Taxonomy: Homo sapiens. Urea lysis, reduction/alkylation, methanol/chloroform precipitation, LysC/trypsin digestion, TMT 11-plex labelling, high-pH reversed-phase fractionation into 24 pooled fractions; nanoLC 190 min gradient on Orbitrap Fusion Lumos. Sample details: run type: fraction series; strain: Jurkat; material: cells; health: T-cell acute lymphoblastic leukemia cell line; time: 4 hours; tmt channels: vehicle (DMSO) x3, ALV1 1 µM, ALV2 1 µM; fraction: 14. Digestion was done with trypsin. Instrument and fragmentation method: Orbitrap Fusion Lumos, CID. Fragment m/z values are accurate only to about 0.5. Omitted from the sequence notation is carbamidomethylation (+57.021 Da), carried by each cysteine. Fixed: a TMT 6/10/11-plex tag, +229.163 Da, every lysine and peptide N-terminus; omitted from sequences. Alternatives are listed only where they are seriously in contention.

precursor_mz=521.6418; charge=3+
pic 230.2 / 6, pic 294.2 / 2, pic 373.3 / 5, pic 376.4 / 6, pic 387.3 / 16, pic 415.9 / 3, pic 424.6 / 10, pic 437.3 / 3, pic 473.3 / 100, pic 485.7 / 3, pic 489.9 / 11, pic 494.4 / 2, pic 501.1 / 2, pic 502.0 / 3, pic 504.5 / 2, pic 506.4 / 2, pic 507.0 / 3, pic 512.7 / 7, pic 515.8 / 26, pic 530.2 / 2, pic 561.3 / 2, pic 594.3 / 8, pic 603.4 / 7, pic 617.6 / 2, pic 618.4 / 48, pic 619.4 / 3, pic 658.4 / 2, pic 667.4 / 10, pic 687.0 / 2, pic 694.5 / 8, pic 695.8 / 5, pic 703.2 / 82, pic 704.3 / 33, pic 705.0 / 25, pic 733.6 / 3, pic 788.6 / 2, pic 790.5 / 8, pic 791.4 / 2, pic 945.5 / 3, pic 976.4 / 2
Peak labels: 473.3: b5^2; 618.4: y4; 515.8: parent-H2O^3; 387.3: b3^2 or y6-NH3^2; 790.5: y6; 376.4: y1; 502.0: b6^2; 415.9: b4^2; 733.6: y5; 945.5: b5; 619.4: y4 M+1; 791.4: y6 M+1; 294.2: b1^2; 976.4: y8
Proposed peptide: KGEGDGGQK
Confidence in the match: high, 99%
Next best: none found
PTMs: only the fixed ones; Molecular formula: C58[13C]12H118N15[15N]3O21; Calculated mass: 1561.9033 Da; Error: +0.2 ppm; Explained intensity: 48%; Cleavages seen: 6 of 8; Organism: Homo sapiens; Observed mass: 1561.904 Da; Stretches of unproven order: G2-E3, G7-Q8